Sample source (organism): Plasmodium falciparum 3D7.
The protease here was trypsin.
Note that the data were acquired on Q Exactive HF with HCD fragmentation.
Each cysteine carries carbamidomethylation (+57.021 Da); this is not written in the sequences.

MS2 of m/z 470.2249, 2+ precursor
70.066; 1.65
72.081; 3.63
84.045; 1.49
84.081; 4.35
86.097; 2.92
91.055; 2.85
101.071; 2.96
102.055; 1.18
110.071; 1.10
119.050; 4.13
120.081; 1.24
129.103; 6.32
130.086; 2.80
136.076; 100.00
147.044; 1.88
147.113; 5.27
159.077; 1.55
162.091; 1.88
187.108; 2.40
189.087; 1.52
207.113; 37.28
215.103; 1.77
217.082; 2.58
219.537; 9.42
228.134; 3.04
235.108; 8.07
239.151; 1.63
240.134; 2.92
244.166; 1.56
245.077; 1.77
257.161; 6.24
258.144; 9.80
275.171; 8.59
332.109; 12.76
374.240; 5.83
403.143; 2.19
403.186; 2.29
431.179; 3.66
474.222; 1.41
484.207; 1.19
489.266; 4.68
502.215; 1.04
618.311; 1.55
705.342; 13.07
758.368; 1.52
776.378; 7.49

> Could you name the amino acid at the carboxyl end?
K, lysine.

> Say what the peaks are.
ion	m/z
y1 +K	147.113
y2 +Q	275.171
y3 +V	374.240
y4 +D	489.266
y5 +E	618.311
y6 +S	705.342
y7 +A	776.378
b2 +YA	235.108
y1-H2O	129.103
y1-NH3	130.086
y2-H2O	257.161
y2-NH3	258.144
y7-H2O	758.368
a2	207.113
AS internal	159.077
DV-CO internal	187.108
SE-CO internal	189.087
DV internal	215.103
SE internal	217.082
VQ internal	228.134
ED internal	245.077
SED internal	332.109
ASED internal	403.143
SEDV internal	431.179
immonium V	72.081
immonium E-H2O	84.045
immonium K-NH3	84.081
immonium Q	101.071
immonium E	102.055
immonium Y	136.076

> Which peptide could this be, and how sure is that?
YASEDVQK [0.99]